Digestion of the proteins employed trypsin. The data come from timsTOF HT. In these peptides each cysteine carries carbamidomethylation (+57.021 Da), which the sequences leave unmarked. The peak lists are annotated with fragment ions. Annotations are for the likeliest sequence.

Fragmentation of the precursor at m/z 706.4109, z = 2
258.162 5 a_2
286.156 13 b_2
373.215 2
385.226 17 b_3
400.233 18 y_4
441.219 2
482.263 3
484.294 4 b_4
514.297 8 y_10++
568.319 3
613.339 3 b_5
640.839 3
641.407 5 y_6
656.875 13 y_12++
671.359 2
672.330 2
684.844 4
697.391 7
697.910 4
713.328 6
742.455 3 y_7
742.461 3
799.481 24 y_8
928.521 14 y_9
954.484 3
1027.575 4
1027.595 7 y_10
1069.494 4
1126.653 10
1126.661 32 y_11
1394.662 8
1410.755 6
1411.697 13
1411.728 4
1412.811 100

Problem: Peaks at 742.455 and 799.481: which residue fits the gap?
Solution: The separation is 57.026, consistent with glycine (G) at residue mass 57.021.

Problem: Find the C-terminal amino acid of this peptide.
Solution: R (arginine).

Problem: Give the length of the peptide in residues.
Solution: It contains 13 residues.

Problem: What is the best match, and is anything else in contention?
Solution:
#1 VWVVEGTLKPGAR: 0.99

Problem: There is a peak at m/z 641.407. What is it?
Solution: m/z 641.407 is due to y_6, that is, the last 6 residues (LKPGAR), charge 1+.